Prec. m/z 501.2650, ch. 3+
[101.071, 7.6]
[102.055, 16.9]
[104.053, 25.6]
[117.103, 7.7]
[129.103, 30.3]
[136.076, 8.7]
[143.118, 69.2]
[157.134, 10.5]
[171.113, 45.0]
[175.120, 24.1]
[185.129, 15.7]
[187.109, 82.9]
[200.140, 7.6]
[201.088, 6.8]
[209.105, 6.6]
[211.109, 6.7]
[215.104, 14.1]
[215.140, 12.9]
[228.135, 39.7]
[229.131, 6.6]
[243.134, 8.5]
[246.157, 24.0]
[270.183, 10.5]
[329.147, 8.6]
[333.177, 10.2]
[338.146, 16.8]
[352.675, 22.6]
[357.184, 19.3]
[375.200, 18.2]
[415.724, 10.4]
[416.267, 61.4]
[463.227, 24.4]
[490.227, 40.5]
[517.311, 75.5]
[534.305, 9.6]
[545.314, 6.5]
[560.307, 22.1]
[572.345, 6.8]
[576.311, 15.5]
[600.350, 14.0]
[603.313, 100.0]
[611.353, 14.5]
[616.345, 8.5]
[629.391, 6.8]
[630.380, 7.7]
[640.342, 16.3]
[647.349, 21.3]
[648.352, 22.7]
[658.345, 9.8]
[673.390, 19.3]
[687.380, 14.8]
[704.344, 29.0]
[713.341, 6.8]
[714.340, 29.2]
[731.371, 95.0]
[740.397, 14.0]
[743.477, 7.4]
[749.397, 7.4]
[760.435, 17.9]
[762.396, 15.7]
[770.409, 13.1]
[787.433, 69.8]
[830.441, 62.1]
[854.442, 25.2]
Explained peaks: y1 175.120; y2 246.157; y4 416.267; y5 517.311; y6 648.352; y7 762.396; b6 611.353; b7 740.397; b8 854.442; y2-17 229.131; E immonium 102.055; M immonium 104.053
Match: KNPISAENMTGLAR
Confidence in the match: 0.99
Monoisotopic mass: 1500.7719 Da
Precursor mass error: +0.9 ppm
Bonds covered: 7 of 13
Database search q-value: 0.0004
Protein's organism: Nitratidesulfovibrio vulgaris
Measured neutral mass: 1500.773 Da
Order not fixed by the main ion series: K1-A6, G11-L12
Likely also present: GIVQLDEAR, 2+, precursor 500.78. Ions: b2 171.113; b3 270.183; y3 375.200; y4 490.227; y5 603.313; y6 731.371; y7 830.441

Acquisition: Species in the dataset: Nitratidesulfovibrio vulgaris str. Hildenborough and Methanococcus maripaludis S2. Sample details: material: whole cells; medium: CCMA medium, anaerobic, 37 °C; time: stationary phase. Digestion enzyme: trypsin. Instrument and fragmentation method: Orbitrap Exploris 480, HCD.